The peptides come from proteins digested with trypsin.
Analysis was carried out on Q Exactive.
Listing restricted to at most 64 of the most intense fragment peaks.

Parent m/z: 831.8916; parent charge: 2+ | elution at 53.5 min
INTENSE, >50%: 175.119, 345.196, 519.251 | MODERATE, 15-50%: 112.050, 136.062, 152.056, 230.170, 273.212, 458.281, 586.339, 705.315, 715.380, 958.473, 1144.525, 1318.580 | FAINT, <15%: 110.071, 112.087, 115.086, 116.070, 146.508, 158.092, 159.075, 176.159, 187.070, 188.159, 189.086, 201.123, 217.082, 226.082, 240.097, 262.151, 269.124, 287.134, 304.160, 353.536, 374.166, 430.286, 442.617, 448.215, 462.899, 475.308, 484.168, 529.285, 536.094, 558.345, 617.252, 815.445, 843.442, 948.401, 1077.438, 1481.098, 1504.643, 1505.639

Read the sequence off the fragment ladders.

The precursor has m/z 831.8916 and charge 2+, which gives a neutral mass of 1661.769 Da.

y ladder, starting at 19.018 for water plus a proton, read from the C-terminus:
y1 175.119: +156.101 = R
y2 304.160: +129.041 = E
y4 448.215: +144.055 = a gap that fits G + S (order open)
y5 519.251: +71.036 = A
y(n) 705.315: +186.064 = a gap that fits W, or A + D, or E + G (order open)
y(n) 948.401: +243.086 = a gap that fits D + Q, or E + N, or G + W (order open)
y(n) 1077.438: +129.037 = E
y(n) 1318.580: +241.142 = a gap that fits L/I + Q (order open)
Subtract the last y ion from the whole peptide (MH+): 344.20 = D with the terminal +229.16

The b series is read from the N-terminus and starts from a proton (1.007):
b1 345.196: +344.189 = D with the terminal +229.16
b2 458.281: +113.085 = L/I
b3 586.339: +128.058 = Q
b4 715.380: +129.041 = E
b5 843.442: +128.062 = Q
b6 958.473: +115.031 = D
b8 1144.525: +186.052 = a gap that fits A + D, or E + G (order open)

The steps fix [TMT6plex]-DLQEQD[gap 186.052]A[gap 144.055]ER, where a mass stands for residues that they leave open. Each L may be isoleucine.

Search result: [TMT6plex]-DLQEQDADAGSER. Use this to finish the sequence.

The gap of 186.052 is AD, calculated 186.064.
The gap of 144.055 is GS, calculated 144.053.
Peptide mass: 1661.770 Da (calculated).

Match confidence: very high
Assignments:
- y5, 519.25
- b1, 345.20
- y1, 175.12
- y7, 705.32
- whole tag, 230.17
- b8, 1144.53
- b3, 586.34
- b2, 458.28
- b4, 715.38
- y12, 1318.58
- b6, 958.47
- y1-17, 158.09
- a3, 558.35
- imm R-17, 112.09
- y10, 1077.44
- DA internal, 187.07
- y2, 304.16
- b5, 843.44
- y9, 948.40
- a5, 815.45
- y2-17, 287.13
- y3-17, 374.17
- SE internal, 217.08
- y4, 448.22
- a2, 430.29
- y6-17, 617.25
- SE-28 internal, 189.09
- DA-28 internal, 159.08